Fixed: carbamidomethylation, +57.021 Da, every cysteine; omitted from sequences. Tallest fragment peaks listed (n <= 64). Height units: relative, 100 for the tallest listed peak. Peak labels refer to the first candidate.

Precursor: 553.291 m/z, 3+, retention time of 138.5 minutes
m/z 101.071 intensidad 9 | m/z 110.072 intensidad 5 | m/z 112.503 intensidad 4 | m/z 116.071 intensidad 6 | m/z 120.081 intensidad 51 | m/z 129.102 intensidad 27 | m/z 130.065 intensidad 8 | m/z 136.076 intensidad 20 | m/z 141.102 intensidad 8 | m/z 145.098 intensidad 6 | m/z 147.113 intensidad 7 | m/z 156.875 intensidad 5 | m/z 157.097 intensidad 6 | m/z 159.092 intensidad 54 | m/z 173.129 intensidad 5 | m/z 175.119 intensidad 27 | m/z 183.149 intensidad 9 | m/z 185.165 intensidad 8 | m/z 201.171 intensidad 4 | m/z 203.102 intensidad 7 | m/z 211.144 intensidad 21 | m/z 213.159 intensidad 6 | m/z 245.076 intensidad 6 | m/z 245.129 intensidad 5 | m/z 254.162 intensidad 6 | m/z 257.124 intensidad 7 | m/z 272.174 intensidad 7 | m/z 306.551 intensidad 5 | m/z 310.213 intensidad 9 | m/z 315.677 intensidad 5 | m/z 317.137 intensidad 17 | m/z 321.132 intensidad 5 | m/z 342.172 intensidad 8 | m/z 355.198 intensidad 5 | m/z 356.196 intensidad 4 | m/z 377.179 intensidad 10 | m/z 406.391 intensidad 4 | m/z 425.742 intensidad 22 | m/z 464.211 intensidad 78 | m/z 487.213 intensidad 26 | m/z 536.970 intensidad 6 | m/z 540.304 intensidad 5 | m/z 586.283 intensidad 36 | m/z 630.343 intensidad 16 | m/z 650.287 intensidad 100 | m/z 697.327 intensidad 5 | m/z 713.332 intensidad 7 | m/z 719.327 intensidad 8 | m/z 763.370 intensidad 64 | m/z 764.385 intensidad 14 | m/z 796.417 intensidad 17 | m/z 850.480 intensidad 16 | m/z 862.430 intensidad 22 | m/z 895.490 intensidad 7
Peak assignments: 101.071: immonium Q; 159.092: immonium W; 175.119: y1; 183.149: internal PL-28; 185.165: internal LV-28; 203.102: a2; 211.144: internal PL; 213.159: internal LV; 257.124: internal QQ; 310.213: internal VPL; 317.137: y5-17^2; 377.179: y3; 464.211: y4; 487.213: b4; 586.283: b5; 650.287: y5; 763.370: y6; 796.417: b7; 862.430: y7; 895.490: b8
Proposed peptide: TEQQVPLVLWSSDR
Match confidence: very high, 99%
Alternatives: none close
Modified residues: none; Formula: C73H116N20O24; Explained intensity: 62%; Backbone bonds with an ion: 8 of 13; Source protein: V-type proton ATPase subunit S1 (Atp6ap1, Q9R1Q9); Residues: 35-48; Precursor neutral mass: 1656.851 Da; Order not shown by the fragments: T1-Q4, P6-L7, S12-D13

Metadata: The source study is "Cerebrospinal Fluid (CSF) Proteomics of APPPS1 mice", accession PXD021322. Sample organism: Mus musculus. Sample details: material: cerebrospinal fluid; time: adult. Protease used: trypsin. Run on Q Exactive, fragmented with HCD.